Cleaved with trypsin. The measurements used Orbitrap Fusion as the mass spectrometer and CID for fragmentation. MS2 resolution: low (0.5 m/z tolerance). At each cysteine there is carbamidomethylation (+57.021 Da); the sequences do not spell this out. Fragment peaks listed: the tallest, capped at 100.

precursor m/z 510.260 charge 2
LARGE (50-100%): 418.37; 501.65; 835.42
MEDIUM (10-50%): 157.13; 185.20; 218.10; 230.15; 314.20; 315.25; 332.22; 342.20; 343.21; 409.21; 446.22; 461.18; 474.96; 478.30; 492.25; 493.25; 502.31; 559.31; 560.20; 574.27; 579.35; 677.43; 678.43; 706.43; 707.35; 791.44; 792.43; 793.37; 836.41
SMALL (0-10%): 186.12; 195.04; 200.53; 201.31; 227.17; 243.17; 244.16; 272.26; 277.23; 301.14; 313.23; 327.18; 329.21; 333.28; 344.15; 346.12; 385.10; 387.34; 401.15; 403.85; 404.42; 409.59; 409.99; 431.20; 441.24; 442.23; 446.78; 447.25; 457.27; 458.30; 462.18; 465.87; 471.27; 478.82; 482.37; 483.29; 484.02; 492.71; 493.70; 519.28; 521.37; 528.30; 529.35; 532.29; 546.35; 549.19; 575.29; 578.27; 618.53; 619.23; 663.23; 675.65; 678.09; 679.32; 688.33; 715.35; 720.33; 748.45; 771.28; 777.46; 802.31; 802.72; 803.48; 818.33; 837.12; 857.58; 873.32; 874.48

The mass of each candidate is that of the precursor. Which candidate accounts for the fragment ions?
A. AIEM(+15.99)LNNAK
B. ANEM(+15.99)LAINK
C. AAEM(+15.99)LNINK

A: AIEM(+15.99)LNNAK. b and y ions matched to peaks: 15 for A, 6 for B and 7 for C.

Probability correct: 99%
Annotation:
y7++: 418.37
precursor-H2O++: 501.65
y7+: 835.42
y4+: 446.22
y7+ isotope: 836.41
y6+: 706.43
a2+: 157.13
b5+: 574.27
b2+: 185.20
b3+: 314.20
y5+: 559.31
y6+ isotope: 707.35
b4+: 461.18
y2+: 218.10
y3+: 332.22
y8++: 474.96
b5+ isotope: 575.29
b7+: 802.31
y7-NH3+: 818.33
b6+: 688.33